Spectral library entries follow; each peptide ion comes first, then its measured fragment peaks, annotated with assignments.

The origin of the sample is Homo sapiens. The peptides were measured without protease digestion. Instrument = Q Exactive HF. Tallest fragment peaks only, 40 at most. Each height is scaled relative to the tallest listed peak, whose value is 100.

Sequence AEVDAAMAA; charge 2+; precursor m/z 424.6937
[61.01,5]; [72.08,35] <imm V>; [84.05,6] <imm E-H2O>;
[86.10,11]; [90.06,61] <y1>; [102.06,12] <imm E>;
[104.05,75] <imm M>; [109.10,5]; [129.10,19];
[155.08,7]; [161.09,100] <y2>; [173.09,33] <a2>;
[175.09,11] <AM-CO internal>; [185.06,6]; [187.07,6] <DA internal>;
[187.14,13]; [201.09,39] <b2>; [203.09,13] <AM internal>;
[231.06,9]; [258.11,32] <DAA internal>; [271.14,5];
[274.12,8] <y3-H2O>; [285.16,8]; [300.16,9] <b3>;
[329.15,13]; [357.18,11] <VDAA internal>; [387.15,9];
[389.15,14] <DAAM internal>; [397.17,8] <b4-H2O>; [415.18,10] <b4>;
[458.19,35]; [459.18,9]; [468.21,20] <b5-H2O>;
[486.22,19] <b5>; [512.24,7]; [529.26,9] <a6>;
[557.26,37] <b6>; [571.27,14]; [637.33,9];
[677.33,6]
Reliability: 99%

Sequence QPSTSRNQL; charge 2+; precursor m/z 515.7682
[72.08,3]; [84.05,4] <imm Q-NH3>; [84.08,5];
[86.10,11] <imm L/I>; [87.04,2]; [101.07,4] <a1>;
[110.07,5]; [129.10,11]; [132.10,3] <y1>;
[136.08,3]; [147.11,3]; [161.09,3];
[171.08,2]; [180.11,2]; [181.10,6];
[187.14,3]; [208.11,11] <b2-H2O>; [214.12,2];
[243.13,2] <y2-NH3>; [261.16,2]; [285.16,3] <a3>;
[379.16,2]; [417.18,12]; [498.26,5];
[507.26,2]; [552.78,3]; [600.31,4] <y5-NH3>;
[617.34,8] <y5>; [718.38,2] <y6>; [754.35,4] <b7-NH3>;
[788.39,2] <y7-NH3>; [805.42,21] <y7>; [844.37,6];
[846.45,5]; [854.46,4]; [882.41,7] <b8-NH3>;
[899.43,15] <b8>; [1012.52,100]; [1030.62,14];
[1031.52,23]
Reliability: 99%